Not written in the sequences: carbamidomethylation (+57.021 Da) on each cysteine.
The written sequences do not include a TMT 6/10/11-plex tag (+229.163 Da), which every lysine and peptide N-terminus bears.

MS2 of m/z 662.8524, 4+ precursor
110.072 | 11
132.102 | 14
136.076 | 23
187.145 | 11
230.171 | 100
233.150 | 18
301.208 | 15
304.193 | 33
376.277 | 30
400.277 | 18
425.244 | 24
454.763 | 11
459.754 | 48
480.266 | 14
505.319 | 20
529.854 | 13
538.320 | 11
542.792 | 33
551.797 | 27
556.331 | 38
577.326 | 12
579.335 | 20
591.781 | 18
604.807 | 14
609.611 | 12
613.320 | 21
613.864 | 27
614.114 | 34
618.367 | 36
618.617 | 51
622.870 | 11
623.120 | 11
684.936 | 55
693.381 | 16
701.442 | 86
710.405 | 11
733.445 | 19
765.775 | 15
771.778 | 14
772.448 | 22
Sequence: SYVNRS[Phospho]PS[Phospho]PNVKPVEK (very strong, 99%)
Modified residues: phosphorylation on S6 and phosphorylation on S8 | Precursor mass error: +2.3 ppm | Explained intensity: 46% | Species: Mus musculus
Fragment assignments:
376.277	y1
505.319	y2
701.442	y4
529.854	y5 2+
684.936	y8 2+
480.266	b2
579.335	b3
693.381	b4
425.244	b5 2+
459.754	b6-H3PO4 2+
591.781	b8-H3PO4 2+
136.076	imm. Y
230.171	intact tag

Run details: The sample was prepared from Mus musculus. Sample details: strain: C57BL/6J; material: pancreatic islets.